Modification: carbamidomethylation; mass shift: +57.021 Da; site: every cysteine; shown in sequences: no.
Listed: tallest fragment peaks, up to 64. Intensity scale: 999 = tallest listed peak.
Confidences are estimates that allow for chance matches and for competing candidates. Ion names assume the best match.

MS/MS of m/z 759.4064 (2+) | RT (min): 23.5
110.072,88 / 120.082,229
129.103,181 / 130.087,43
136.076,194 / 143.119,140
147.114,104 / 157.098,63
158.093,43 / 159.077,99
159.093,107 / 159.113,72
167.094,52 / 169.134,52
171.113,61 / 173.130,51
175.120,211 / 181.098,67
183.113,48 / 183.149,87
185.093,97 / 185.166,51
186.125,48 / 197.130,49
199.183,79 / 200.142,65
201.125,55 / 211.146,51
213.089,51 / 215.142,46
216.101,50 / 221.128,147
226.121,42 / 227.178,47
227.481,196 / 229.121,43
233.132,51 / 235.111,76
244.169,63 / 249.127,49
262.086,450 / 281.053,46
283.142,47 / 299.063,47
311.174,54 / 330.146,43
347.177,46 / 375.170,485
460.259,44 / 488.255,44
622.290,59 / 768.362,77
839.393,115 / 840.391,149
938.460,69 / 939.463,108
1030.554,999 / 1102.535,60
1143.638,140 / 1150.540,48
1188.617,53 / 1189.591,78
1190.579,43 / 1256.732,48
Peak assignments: 175.120 [y1] | 1030.554 [y9] | 1143.638 [y10] | 1256.732 [y11] | 262.086 [b2] | 375.170 [b3] | 488.255 [b4] | 158.093 [y1-17] | 311.174 [b3-64] | 347.177 [a3] | 460.259 [a4]
Ranked matches:
- M[+15.9949]NLIPTVIEQTSR | very likely
Modifications: oxidation on M1; Precursor mass error: +4.2 ppm; Bond coverage: 4 of 12

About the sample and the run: The proteins were cleaved with trypsin. Fragmentation by HCD; spectra measured on Q Exactive HF.